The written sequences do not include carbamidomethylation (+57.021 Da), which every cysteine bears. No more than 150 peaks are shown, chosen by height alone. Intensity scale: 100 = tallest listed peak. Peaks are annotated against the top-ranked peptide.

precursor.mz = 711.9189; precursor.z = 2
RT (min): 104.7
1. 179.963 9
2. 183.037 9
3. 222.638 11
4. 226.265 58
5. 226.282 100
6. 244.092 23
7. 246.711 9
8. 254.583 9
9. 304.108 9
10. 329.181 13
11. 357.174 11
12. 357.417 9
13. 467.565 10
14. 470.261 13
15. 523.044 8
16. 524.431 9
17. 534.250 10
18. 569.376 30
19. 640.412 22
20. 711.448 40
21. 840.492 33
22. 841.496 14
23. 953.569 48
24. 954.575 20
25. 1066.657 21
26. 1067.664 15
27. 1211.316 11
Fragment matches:
y5: 569.376
y6: 640.412
y8: 840.492
y9: 953.569
y10: 1066.657
b3: 244.092
b4: 357.174
b5: 470.261
a4: 329.181
y8 iso1: 841.496
y9 iso1: 954.575
y10 iso1: 1067.664
Leading candidate: GADILLEAAPALLR, fairly high, 90%
Mods: none; Chemical formula: C64H111N17O19; Theoretical neutral mass: 1421.8242 Da; Error: -0.7 ppm; Share of listed intensity explained: 46%; Bonds covered: 6 of 13; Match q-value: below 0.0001; From protein: Starch synthase catalytic domain-containing protein (CHLRE_04g215150v5, A0A2K3DTR9); Residues the ladder does not order: G1-D3, E7-A8, P10-R14

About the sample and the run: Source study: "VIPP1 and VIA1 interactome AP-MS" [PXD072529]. The study's record names Synechocystis sp. PCC 6803 and Chlamydomonas reinhardtii. Sample details: extract: co-immunoprecipitation eluate, in-gel trypsin digest. Proteins were digested with trypsin. Fragmentation was done with HCD.